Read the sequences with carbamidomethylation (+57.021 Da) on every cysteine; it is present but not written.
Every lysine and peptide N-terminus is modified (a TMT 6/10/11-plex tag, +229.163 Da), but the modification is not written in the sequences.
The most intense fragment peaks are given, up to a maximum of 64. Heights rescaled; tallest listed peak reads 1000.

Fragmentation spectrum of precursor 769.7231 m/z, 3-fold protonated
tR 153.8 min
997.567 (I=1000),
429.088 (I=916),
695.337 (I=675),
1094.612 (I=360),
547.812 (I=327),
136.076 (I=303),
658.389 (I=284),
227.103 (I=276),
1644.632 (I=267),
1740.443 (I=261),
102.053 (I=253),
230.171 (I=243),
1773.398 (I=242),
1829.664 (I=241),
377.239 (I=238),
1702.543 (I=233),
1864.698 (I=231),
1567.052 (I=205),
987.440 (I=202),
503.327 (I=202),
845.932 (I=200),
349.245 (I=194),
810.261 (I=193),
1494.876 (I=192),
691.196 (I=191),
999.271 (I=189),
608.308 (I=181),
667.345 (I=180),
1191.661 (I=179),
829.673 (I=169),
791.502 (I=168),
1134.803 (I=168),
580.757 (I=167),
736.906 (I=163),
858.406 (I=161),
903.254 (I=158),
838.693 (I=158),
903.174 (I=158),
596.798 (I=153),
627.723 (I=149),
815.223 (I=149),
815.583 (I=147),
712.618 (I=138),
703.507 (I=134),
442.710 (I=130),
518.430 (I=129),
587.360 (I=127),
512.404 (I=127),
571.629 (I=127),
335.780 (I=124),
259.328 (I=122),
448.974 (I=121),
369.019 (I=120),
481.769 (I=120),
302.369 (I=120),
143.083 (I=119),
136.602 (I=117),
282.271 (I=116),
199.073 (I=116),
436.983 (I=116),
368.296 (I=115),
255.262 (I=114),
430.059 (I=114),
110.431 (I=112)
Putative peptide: FACSYEEPPPEIAAEVLR
ID confidence: high, 99%
Also possible: -
Mods: only the fixed ones
Molecular formula: C101[13C]4H160N23[15N]O32S
Monoisotopic mass: 2306.1456 Da
Mass error: +0.8 ppm
Cleavages seen: 10 of 17
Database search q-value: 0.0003
Observed mass: 2306.147 Da
Residues the ladder does not order: A2-C3, P10-I12, A14-R18
Ion assignments: [(997.567, "y9+"), (695.337, "b4+"), (1094.612, "y10+"), (547.812, "y10++"), (136.076, "imm Y"), (658.389, "y6+"), (230.171, "tag ion"), (377.239, "b1+"), (987.440, "b6+"), (349.245, "a1+"), (608.308, "b3+"), (667.345, "a4+"), (1191.661, "y11+"), (858.406, "b5+"), (587.360, "y5+")]

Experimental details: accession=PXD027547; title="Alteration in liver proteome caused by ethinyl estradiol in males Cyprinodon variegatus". Sample source (organism): Cyprinodon variegatus. Experimental condition: run type: fraction series; material: liver; sex: male; TMT mix: 5 ethinyl estradiol 100 ng/L pools and 5 solvent control (DMSO) pools; time: 7 days exposure. The peptides result from digestion with trypsin. The instrument used was LTQ Orbitrap Elite.